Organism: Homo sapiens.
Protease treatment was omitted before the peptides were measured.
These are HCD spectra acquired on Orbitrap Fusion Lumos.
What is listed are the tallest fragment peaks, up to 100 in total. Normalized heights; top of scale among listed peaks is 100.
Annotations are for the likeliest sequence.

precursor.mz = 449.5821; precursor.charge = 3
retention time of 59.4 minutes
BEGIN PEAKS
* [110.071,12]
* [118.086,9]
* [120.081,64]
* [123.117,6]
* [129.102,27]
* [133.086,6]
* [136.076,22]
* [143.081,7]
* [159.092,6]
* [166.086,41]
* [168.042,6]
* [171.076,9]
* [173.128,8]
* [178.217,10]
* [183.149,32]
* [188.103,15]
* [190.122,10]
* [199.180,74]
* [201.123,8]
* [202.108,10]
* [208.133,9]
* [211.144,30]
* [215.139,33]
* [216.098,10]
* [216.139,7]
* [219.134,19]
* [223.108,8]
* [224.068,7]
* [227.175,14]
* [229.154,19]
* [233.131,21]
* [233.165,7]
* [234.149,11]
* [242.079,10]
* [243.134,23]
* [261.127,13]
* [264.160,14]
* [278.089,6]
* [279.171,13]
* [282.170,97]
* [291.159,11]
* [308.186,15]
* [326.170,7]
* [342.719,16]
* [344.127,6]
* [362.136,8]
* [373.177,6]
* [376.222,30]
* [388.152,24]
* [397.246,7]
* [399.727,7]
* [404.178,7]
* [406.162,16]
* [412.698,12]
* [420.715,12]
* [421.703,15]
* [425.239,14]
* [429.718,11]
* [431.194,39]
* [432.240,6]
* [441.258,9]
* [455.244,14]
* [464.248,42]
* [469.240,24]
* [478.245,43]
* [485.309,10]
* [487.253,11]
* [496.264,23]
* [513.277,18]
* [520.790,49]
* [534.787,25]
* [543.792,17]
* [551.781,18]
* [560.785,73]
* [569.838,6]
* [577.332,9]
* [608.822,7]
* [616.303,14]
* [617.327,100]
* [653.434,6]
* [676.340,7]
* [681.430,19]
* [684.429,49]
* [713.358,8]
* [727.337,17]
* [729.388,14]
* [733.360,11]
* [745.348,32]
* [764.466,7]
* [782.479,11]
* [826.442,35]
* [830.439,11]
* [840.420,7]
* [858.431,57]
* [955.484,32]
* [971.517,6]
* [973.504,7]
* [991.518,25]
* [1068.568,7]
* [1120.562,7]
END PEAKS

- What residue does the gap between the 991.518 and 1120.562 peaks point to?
  The residue matching the gap of 129.044 is glutamate (E), residue mass 129.043.

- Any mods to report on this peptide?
  No modification to report.

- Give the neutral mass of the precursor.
  1345.724 Da, calculated as (m/z − 1.00728) × 3.

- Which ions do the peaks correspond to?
    166.086 y1+
  279.171 y2+
  376.222 y3+
  991.518 y8+
  496.264 y8++
  1120.562 y9+
  560.785 y9++
  617.327 y10++
  227.175 b2+
  971.517 b8+
  1068.568 b9+
  534.787 b9++
  487.253 y4-H2O+
  973.504 y8-H2O+
  551.781 y9-H2O++
  425.239 b4-H2O+
  199.180 a2+
  120.081 imm. F

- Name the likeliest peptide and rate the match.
  #1 ILESDRKEPLF, 99%